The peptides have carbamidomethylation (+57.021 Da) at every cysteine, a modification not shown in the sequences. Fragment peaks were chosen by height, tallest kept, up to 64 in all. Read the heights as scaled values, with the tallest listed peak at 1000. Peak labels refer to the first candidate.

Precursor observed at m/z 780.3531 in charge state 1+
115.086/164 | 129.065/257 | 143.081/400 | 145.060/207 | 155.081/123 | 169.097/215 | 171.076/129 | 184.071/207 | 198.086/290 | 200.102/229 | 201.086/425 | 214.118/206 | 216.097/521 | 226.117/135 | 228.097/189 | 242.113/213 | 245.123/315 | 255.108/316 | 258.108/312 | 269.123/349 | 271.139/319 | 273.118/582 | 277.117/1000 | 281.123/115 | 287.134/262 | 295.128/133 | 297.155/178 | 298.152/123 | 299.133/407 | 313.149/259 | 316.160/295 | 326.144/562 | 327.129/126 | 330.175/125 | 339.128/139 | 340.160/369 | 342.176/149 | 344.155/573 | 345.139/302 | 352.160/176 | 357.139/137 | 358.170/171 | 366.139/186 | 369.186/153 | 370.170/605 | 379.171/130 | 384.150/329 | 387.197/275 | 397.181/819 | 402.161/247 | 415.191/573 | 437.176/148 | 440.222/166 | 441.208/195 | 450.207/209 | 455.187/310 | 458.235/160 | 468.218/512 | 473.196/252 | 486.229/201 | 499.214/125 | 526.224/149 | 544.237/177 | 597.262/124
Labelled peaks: 115.09 = a2; 143.08 = b2; 198.09 = internal-AGS-H2O; 200.10 = internal-AAG; 214.12 = b3; 216.10 = internal-AGS; 258.11 = internal-GAE; 271.14 = b4; 273.12 = internal-AGSG; 277.12 = y2-H2O; 287.13 = internal-AAGS; 295.13 = y2; 330.18 = a5; 340.16 = b5-H2O; 345.14 = internal-SGAE; 358.17 = b5; 387.20 = a6; 397.18 = b6-H2O; 415.19 = b6; 458.24 = a7; 468.22 = b7-H2O; 486.23 = b7; 597.26 = b8-H2O
Sequences that fit:
  AAAGSGAEF [99%]
Modified residues: none
Calculated monoisotopic mass: 779.3450 Da
Error: +1.1 ppm
Bonds covered: 6 of 8
From protein: Long-chain fatty acid transport protein 3 (SLC27A3, Q5K4L6)
Location: 140-148
Stretches of unproven order: E8-F9

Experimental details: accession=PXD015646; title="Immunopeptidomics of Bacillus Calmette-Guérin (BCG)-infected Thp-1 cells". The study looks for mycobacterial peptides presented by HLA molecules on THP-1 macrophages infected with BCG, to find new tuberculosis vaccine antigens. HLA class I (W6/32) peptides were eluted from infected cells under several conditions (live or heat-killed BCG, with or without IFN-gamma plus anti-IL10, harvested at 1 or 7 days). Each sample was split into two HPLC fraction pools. Sample conditions: organism: Homo sapiens infected with Mycobacterium bovis BCG; strain: THP-1; material: macrophage-like cells (PMA-differentiated); treatment: infection with BCG-GFP; extract: HLA class I-bound peptides (W6/32 immunoprecipitation); fraction: pooled odd HPLC fractions. The experiment did not involve protease digestion of the sample. MS instrument: Orbitrap Fusion Lumos.